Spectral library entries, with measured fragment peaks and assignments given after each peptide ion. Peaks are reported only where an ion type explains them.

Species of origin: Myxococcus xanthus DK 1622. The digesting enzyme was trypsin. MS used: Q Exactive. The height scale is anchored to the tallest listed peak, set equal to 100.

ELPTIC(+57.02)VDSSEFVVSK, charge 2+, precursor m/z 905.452
1567.781; 17 "y14"
1470.720; 16 "y13"
1369.667; 28 "y12"
1256.584; 100 "y11"
1238.574; 4 "y11-H2O"
1096.553; 46 "y10"
1079.535; 9 "y10-NH3"
1078.541; 8 "y10-H2O"
997.484; 54 "y9"
882.455; 18 "y8"
795.419; 11 "y7"
784.387; 61 "y14++"
775.385; 5 "y14-H2O++"
708.394; 7 "y6"
686.314; 9 "PTIC(+57.02)VD internal"
685.336; 2 "y12++"
628.798; 7 "y11++"
579.351; 15 "y5"
571.291; 8 "PTIC(+57.02)V internal"
536.310; 13 "b5-H2O"
472.223; 18 "PTIC(+57.02) internal"
441.235; 10 "b4"
432.281; 15 "y4"
423.223; 26 "b4-H2O"
375.134; 4 "C(+57.02)VD internal"
373.190; 4 "IC(+57.02)V internal"
333.214; 34 "y3"
322.177; 6 "b3-H2O"
312.192; 15 "a3"
274.123; 8 "IC(+57.02) internal"
260.106; 4 "C(+57.02)V internal"
243.133; 19 "b2"
234.145; 46 "y2"
232.112; 6 "C(+57.02)V-CO internal"
225.124; 6 "b2-H2O"
216.134; 9 "y2-H2O"
215.139; 52 "a2"
199.108; 58 "PT internal"
187.108; 4 "VS internal"
181.097; 58 "PT-H2O internal"
171.113; 41 "PT-CO internal"
147.113; 18 "y1"
133.044; 3 "C(cam) immonium"
130.087; 8 "y1-NH3"
129.102; 20 "y1-H2O"
P(correct): 0.99

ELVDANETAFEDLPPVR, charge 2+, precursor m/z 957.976
1573.762; 25 "y14"
1458.729; 13 "y13"
1387.679; 26 "y12"
1273.653; 19 "y11"
1255.642; 11 "y11-H2O"
1144.604; 40 "y10"
1043.554; 27 "y9"
972.513; 26 "y8"
825.446; 16 "y7"
753.332; 4 "b7-H2O"
696.405; 11 "y6"
581.377; 48 "y5"
510.256; 4 "b5-H2O"
468.293; 100 "y4"
457.224; 3 "b4"
451.264; 5 "y4-NH3"
439.218; 11 "b4-H2O"
371.241; 16 "y3"
354.211; 3 "y3-NH3"
324.192; 4 "b3-H2O"
286.139; 12 "VDA internal"
244.092; 5 "NE internal"
243.134; 41 "b2"
225.124; 4 "b2-H2O"
216.099; 4 "NE-CO internal"
215.139; 48 "a2"
215.103; 11 "VD internal"
213.160; 5 "LV internal"
197.129; 9 "PV internal"
186.088; 3 "AN internal"
185.164; 3 "LV-CO internal"
175.119; 32 "y1"
173.092; 3 "TA internal"
155.081; 4 "TA-H2O internal"
P(correct): 0.99

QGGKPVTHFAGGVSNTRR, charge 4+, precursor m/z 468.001
900.462; 4 "y9-NH3"
829.425; 6 "y8-NH3"
788.402; 8 "b8-NH3"
749.897; 14 "y14++"
701.371; 6 "y13++"
651.839; 25 "y12++"
633.338; 17 "y5"
616.317; 13 "y5-NH3"
601.314; 21 "y11++"
550.300; 4 "b6-NH3"
532.784; 100 "y10++"
529.282; 2 "y4-NH3"
524.265; 5 "y10-NH3++"
500.268; 21 "y14+++"
463.747; 58 "parent-NH3++++"
463.499; 39 "parent-H2O++++"
459.249; 88 "y9++"
451.235; 10 "b5-NH3"
450.740; 4 "y9-NH3++"
435.232; 10 "PVTH internal"
434.894; 6 "y12+++"
423.730; 32 "y8++"
401.211; 18 "y11+++"
394.708; 12 "b8-NH3++"
394.215; 13 "b8-H2O++"
354.177; 3 "b4-NH3"
353.193; 5 "b4-H2O"
317.174; 5 "y5++"
285.134; 5 "HF internal"
239.113; 9 "TH internal"
219.113; 4 "FA internal"
211.119; 4 "TH-CO internal"
197.129; 8 "PV internal"
191.118; 9 "FA-CO internal"
186.124; 17 "GK internal"
186.087; 4 "b2"
175.119; 25 "y1"
169.134; 16 "PV-CO internal"
169.061; 5 "b2-NH3"
168.077; 7 "b2-H2O"
158.093; 4 "a2"
129.066; 7 "AG internal"
P(correct): 0.99